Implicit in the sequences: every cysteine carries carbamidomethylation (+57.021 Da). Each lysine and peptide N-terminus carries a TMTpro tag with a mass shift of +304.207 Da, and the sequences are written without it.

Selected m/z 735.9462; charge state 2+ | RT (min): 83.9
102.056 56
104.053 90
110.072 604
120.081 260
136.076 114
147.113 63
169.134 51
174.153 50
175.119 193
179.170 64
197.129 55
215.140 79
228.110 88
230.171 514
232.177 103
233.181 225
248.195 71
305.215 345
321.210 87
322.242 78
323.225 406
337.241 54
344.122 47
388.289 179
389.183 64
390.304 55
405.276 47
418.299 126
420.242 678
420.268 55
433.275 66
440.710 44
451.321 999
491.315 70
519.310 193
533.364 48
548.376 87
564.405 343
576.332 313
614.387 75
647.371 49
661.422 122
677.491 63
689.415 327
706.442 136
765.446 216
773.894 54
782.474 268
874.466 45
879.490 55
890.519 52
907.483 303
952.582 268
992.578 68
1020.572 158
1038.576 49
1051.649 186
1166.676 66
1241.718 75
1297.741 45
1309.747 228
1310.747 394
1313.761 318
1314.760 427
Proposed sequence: DVGIW[Dioxidation]LK (high, 90%)
Modified residues: dioxidation on W5
Monoisotopic mass: 1469.8739 Da
Mass error: +2.7 ppm
Share of listed intensity explained: 45%
Backbone bonds with an ion: 6 of 6
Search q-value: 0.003
Source protein: LEM domain-containing protein 2 (LEMD2, Q8NC56)
Position in protein: 333-339
Taxon: Homo sapiens
Residues whose order the peaks leave open: none
Labelled peaks:
102.056 56 none
104.053 90 none
110.072 604 none
120.081 260 none
136.076 114 none
147.113 63 none
169.134 51 none
174.153 50 none
175.119 193 none
179.170 64 none
197.129 55 none
215.140 79 none
228.110 88 none
230.171 514 none
232.177 103 none
233.181 225 none
248.195 71 none
305.215 345 cleaved tag
321.210 87 none
322.242 78 none
323.225 406 none
337.241 54 none
344.122 47 none
388.289 179 none
389.183 64 internal GIW[Dioxidation]
390.304 55 none
405.276 47 none
418.299 126 none
420.242 678 b1
420.268 55 none
433.275 66 none
440.710 44 none
451.321 999 y1
491.315 70 a2
519.310 193 b2
533.364 48 none
548.376 87 none
564.405 343 y2
576.332 313 b3
614.387 75 none
647.371 49 none
661.422 122 a4
677.491 63 none
689.415 327 b4
706.442 136 none
765.446 216 y3-NH3
773.894 54 none
782.474 268 y3
874.466 45 none
879.490 55 a5
890.519 52 none
907.483 303 b5
952.582 268 y5
992.578 68 a6
1020.572 158 b6
1038.576 49 none
1051.649 186 y6
1166.676 66 none
1241.718 75 none
1297.741 45 none
1309.747 228 none
1310.747 394 none
1313.761 318 none
1314.760 427 none

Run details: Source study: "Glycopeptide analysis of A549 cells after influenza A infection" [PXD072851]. Host proteins cross-linked to influenza A haemagglutinin were knocked down by siRNA in A549 cells, and the effect on the host proteome and on haemagglutinin glycosylation after infection was measured. Full proteome and glycopeptide-enriched samples were TMT-labelled, pooled and pre-fractionated before LC-MS/MS; these runs are full-proteome fractions of one TMT set. Sample conditions: organism: Homo sapiens; influenza A virus; strain: A549; material: cells; fraction: F14. The peptides come from proteins digested with trypsin. Which fragmentation method? HCD.